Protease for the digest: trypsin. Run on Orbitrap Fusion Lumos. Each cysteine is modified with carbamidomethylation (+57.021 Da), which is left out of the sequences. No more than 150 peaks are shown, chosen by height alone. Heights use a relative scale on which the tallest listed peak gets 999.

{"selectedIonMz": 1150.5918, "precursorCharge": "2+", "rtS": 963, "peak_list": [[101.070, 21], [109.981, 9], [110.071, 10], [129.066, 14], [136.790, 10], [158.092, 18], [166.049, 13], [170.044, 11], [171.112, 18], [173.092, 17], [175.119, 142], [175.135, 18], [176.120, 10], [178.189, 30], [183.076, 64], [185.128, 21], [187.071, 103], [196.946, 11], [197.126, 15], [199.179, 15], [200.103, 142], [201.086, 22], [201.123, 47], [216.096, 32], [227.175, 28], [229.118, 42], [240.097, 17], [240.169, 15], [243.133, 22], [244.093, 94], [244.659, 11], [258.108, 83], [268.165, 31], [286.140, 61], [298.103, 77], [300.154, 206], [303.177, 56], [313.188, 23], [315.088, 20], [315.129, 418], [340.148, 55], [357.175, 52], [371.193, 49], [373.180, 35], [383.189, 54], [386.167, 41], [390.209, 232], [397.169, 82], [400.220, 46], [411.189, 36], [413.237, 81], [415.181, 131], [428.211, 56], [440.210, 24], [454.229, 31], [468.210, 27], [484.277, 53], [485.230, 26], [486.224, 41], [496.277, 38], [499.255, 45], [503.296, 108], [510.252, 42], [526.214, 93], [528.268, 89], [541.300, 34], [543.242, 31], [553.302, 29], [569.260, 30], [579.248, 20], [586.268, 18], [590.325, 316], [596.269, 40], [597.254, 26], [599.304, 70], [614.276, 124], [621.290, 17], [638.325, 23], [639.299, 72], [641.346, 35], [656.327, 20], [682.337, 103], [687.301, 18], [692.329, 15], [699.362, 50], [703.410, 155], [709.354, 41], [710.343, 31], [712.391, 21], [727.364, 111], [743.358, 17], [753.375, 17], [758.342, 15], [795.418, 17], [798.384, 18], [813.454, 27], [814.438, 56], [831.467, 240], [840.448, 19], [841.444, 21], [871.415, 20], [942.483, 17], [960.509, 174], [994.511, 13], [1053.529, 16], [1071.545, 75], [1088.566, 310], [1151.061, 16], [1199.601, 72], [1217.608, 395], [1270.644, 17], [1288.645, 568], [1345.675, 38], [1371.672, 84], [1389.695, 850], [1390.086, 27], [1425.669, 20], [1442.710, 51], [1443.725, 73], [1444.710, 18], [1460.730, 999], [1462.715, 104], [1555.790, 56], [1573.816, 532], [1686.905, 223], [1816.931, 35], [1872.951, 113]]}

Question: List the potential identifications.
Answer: AQDLGELLATAEQEQLSLSQR
Confidence: 99%

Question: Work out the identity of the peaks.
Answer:
y1 +R	175.119
y2 +Q	303.177
y3 +S	390.209
y4 +L	503.296
y5 +S	590.325
y6 +L	703.410
y7 +Q	831.467
y8 +E	960.509
y9 +Q	1088.566
y10 +E	1217.608
y11 +A	1288.645
y12 +T	1389.695
y13 +A	1460.730
y14 +L	1573.816
y15 +L	1686.905
y17 +GE	1872.951
b2 +AQ	200.103
b3 +D	315.129
b4 +L	428.211
b5 +G	485.230
b6 +E	614.276
b7 +L	727.364
b8 +L	840.448
y1-NH3	158.092
y3-NH3	373.180
y7-H2O	813.454
y7-NH3	814.438
y9-NH3	1071.545
y10-H2O	1199.601
y11-H2O	1270.644
y12-H2O	1371.672
y13-H2O	1442.710
y14-H2O	1555.790
b2-NH3	183.076
b3-NH3	298.103
b4-NH3	411.189
b5-NH3	468.210
b6-H2O	596.269
b6-NH3	597.254
b7-H2O	709.354
b10-H2O	994.511
a4	400.220
a7	699.362
LG internal	171.112
AT internal	173.092
LA internal	185.128
GE internal	187.071
LL-CO internal	199.179
AE internal	201.086
LS internal	201.123
SQ internal	216.096
LL internal	227.175
DL internal	229.118
EQ-H2O internal	240.097
EL internal	243.133
QD internal	244.093
EQ internal	258.108
DLG internal	286.140
LGE internal	300.154
QDL internal	357.175
EQL internal	371.193
QEQ internal	386.167
LGEL internal	413.237
DLGE internal	415.181
imm(Q)	101.070
y1 13C	176.120
y13-H2O 13C	1443.725

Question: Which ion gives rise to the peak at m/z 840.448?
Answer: mz=840.448; ion=b8; description=the first 8 residues (AQDLGELL), charge 1+

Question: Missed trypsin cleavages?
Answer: There are none.